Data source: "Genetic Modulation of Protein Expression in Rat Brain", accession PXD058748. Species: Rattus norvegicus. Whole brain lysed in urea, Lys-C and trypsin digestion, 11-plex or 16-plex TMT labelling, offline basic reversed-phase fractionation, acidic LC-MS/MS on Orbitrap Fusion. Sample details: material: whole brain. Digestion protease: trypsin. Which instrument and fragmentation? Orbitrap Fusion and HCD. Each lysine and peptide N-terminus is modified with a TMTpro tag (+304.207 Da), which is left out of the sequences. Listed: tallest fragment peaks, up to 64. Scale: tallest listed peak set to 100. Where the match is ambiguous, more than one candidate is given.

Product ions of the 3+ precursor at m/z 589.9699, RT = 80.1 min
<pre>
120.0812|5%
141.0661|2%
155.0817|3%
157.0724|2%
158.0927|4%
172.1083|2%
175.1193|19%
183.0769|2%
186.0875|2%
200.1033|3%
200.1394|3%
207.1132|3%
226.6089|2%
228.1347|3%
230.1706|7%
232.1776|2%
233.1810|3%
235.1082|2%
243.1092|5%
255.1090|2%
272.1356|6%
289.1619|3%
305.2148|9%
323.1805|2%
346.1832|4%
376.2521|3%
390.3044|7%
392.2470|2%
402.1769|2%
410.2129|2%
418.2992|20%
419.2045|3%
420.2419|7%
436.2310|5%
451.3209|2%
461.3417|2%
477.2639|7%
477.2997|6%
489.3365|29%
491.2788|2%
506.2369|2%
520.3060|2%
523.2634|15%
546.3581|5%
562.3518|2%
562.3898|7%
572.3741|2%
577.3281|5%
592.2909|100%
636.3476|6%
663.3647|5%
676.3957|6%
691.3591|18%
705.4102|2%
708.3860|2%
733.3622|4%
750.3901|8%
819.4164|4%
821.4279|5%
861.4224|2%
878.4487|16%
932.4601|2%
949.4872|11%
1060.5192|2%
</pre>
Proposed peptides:
  DGDVQAGANLSFNR (confident, 99%)
Modifications: only the fixed ones
Formula: C68[13C]7H119N21[15N]2O26
Intensity explained: 68%
Cleavages seen: 13 of 13
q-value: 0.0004
Residues whose order the peaks leave open: none
Matched peaks: imm F (120.08), y1-NH3 (158.09), internal QA-CO (172.11), y1 (175.12), internal AN (186.09), internal QA (200.10), internal VQ-CO (200.14), internal SF-CO (207.11), internal VQ (228.13), internal SF (235.11), internal GAN (243.11), y2-NH3 (272.14), y2 (289.16), intact tag (305.21), a1 (392.25), y3-NH3 (419.20), b1 (420.24), y3 (436.23), b2 (477.26), y4-NH3 (506.24), y4 (523.26), b3 (592.29), y5 (636.35), a4 (663.36), b4 (691.36), y6-NH3 (733.36), y6 (750.39), b5 (819.42), y7 (821.43), y8-NH3 (861.42), y8 (878.45), y9-NH3 (932.46), y9 (949.49), y10-NH3 (1060.52)